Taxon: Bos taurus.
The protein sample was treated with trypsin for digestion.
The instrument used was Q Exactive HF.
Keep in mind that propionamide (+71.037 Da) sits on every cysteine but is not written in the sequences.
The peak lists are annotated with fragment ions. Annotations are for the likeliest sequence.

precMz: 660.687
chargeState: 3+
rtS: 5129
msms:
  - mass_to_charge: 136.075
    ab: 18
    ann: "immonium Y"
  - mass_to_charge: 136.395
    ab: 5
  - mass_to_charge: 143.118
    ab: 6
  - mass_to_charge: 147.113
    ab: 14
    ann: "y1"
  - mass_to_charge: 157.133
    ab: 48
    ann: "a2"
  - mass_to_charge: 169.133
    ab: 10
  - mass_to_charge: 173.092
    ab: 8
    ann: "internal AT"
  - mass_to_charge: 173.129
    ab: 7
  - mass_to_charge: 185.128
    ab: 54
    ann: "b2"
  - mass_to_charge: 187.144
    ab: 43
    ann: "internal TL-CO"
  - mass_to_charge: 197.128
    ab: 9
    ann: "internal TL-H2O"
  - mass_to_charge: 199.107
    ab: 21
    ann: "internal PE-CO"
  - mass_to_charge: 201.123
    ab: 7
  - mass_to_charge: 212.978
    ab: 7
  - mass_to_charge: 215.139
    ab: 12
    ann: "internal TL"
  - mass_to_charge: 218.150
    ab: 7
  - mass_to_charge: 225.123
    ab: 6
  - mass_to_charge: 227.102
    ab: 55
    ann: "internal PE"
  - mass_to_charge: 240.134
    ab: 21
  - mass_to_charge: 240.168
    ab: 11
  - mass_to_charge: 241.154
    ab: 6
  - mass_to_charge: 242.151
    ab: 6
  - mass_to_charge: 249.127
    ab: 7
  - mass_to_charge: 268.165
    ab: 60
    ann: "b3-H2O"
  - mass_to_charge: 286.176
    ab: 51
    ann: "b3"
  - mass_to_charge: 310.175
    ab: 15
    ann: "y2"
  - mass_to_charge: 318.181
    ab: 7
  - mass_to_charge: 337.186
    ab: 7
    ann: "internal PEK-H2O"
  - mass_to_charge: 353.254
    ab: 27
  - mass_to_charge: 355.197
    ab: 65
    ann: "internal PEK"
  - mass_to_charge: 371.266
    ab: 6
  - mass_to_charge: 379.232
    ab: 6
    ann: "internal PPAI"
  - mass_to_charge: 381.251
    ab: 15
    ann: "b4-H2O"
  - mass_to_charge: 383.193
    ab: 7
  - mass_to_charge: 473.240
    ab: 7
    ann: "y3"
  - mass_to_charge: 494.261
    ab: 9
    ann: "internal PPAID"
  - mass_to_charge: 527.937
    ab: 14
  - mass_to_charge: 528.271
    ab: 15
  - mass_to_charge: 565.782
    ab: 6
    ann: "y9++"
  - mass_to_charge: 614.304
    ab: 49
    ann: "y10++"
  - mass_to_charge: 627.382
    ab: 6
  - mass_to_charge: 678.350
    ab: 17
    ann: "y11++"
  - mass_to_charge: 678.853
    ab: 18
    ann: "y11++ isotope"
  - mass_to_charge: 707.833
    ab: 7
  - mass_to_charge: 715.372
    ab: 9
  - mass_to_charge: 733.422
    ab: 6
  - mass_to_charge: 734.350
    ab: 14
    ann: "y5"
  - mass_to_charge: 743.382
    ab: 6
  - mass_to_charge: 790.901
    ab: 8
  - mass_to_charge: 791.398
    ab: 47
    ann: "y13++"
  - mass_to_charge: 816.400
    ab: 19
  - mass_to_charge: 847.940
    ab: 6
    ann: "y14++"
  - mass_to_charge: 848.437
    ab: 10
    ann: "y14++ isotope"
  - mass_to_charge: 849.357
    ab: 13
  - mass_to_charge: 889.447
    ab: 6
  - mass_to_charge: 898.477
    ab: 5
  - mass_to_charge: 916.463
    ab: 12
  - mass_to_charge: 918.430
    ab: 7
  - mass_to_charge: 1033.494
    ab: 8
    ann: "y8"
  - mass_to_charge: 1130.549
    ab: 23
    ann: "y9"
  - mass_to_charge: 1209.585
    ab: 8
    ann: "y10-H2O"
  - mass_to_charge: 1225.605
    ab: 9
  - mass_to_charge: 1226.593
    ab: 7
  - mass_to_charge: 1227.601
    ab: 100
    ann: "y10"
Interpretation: LATLPEKPPAIDW[Trp->Kynurenin]AYYK
Confidence: strong
Formula: C95H142N20O26
Monoisotopic mass: 1979.0404 Da
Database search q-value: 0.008
Precursor neutral mass: 1979.039 Da
Stretches of unproven order: L1-A2, P5-E6, A10-D12, W13-A14